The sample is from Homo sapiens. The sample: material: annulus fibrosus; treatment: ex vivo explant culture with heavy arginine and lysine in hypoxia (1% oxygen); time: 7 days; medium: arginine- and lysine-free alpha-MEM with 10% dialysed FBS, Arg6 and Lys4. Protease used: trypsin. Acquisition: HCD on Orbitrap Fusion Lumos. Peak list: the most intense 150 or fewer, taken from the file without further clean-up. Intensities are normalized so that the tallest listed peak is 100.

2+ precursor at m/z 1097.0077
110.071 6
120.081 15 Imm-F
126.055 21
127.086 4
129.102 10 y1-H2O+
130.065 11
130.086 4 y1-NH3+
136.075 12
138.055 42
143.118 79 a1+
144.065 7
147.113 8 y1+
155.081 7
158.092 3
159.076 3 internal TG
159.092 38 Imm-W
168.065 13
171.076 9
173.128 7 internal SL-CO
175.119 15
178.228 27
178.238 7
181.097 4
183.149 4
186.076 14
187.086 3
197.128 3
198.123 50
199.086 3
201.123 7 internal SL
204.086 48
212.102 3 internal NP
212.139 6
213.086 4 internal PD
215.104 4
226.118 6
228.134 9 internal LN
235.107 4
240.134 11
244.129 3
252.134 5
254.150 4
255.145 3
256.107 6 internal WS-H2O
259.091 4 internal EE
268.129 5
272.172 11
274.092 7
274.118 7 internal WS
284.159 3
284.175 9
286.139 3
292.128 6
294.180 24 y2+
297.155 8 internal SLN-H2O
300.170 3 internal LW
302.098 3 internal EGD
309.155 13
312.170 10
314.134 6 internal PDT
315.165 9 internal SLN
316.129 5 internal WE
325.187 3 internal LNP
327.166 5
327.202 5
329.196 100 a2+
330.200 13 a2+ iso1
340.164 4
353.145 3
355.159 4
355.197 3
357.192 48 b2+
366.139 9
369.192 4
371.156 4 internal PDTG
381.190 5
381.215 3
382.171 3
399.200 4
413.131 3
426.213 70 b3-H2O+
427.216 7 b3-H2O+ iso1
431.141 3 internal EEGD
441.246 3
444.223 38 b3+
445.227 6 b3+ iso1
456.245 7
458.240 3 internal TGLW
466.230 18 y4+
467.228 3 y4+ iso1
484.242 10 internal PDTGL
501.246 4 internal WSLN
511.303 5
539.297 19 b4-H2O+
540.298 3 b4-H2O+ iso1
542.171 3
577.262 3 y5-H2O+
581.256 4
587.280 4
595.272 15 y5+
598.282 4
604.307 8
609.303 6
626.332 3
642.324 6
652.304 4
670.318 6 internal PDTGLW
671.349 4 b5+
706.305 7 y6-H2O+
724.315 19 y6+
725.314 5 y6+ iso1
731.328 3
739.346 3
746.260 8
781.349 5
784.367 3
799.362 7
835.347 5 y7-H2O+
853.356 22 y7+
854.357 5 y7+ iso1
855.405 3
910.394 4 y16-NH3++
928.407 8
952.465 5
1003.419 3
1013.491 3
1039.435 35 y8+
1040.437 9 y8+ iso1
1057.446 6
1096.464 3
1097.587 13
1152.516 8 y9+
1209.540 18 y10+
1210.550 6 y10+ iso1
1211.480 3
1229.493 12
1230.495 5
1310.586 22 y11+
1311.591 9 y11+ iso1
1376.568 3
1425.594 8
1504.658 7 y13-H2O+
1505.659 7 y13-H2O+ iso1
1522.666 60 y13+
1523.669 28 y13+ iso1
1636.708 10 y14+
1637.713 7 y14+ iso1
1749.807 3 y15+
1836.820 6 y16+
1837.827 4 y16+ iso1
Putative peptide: (cam)-LWSLNPDTGLWEEEGDFK [70%]
Precursor neutral mass: 2192.001 Da